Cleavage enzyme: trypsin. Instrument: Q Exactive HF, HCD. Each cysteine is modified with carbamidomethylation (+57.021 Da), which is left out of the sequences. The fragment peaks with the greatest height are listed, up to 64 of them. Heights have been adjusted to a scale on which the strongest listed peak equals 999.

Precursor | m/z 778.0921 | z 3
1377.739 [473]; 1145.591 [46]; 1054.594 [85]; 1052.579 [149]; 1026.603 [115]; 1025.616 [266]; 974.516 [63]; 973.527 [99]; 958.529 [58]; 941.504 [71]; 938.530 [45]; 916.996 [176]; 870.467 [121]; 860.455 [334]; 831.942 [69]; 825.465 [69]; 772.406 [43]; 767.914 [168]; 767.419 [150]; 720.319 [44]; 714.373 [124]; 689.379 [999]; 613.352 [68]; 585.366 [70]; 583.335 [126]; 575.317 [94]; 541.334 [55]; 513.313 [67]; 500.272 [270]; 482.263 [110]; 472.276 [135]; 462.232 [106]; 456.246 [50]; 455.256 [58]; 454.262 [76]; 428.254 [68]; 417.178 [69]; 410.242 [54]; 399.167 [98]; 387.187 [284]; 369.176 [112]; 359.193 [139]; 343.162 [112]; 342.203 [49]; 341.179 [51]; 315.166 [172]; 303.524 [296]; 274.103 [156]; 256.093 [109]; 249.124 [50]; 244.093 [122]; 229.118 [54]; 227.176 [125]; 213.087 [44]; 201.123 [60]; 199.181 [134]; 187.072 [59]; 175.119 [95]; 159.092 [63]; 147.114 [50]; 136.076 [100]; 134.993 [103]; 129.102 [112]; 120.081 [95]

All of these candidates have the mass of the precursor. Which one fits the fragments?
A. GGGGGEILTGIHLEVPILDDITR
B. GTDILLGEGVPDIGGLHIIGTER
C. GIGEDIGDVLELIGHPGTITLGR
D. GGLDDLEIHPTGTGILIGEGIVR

Choice B, GTDILLGEGVPDIGGLHIIGTER.

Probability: 99%
Annotation: {"175.119": "y1", "187.072": "internal GE", "199.181": "internal IL-CO", "201.123": "internal DI-CO", "213.087": "internal PD", "227.176": "internal IL", "229.118": "internal DI", "244.093": "internal GEG", "256.093": "b3-H2O", "274.103": "b3", "342.203": "internal DIL", "343.162": "internal GEGV", "359.193": "a4", "369.176": "b4-H2O", "387.187": "b4", "462.232": "y4", "472.276": "a5", "482.263": "b5-H2O", "500.272": "b5", "575.317": "y5", "583.335": "y11 2+", "613.352": "b6", "689.379": "y13 2+", "767.419": "y15 2+", "767.914": "y15 2+ iso1", "772.406": "p-NH3 3+", "825.465": "y7", "831.942": "y16 2+", "860.455": "y17 2+", "870.467": "b18-H2O 2+", "916.996": "y18 2+", "938.530": "y8", "973.527": "y19 2+", "1052.579": "b11", "1377.739": "y13"}